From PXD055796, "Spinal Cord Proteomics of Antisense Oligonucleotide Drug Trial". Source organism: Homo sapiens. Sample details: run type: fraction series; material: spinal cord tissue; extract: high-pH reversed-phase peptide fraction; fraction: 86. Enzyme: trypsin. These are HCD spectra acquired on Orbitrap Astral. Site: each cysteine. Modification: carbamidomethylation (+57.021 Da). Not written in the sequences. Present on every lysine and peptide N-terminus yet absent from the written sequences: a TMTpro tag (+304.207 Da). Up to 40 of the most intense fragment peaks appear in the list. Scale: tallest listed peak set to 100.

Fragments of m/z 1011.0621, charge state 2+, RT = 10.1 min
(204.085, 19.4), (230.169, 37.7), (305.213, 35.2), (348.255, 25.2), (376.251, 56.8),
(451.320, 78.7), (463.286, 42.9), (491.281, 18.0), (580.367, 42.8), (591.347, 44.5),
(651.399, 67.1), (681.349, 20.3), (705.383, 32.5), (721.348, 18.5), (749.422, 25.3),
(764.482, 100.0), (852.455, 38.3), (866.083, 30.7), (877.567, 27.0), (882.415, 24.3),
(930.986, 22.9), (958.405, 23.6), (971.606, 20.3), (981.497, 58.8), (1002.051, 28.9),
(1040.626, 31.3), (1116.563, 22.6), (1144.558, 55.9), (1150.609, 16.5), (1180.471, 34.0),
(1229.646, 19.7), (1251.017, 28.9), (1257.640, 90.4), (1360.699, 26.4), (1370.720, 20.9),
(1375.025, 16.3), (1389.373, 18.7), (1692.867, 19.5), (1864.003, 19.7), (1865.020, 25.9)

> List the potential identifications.
ASGANFEYIIAEK
Certainty: very high, 99%

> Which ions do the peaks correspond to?
305.213	whole tag
348.255	a1
376.251	b1
451.320	y1
463.286	b2
580.367	y2
591.347	b4
651.399	y3
705.383	b5
764.482	y4
852.455	b6
877.567	y5
981.497	b7
1002.051	precursor-H2O 2+
1040.626	y6
1116.563	a8
1144.558	b8
1229.646	a9
1257.640	b9
1370.720	b10

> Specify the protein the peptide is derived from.
Enoyl-CoA hydratase, mitochondrial (ECHS1, P30084), residues 28 to 40.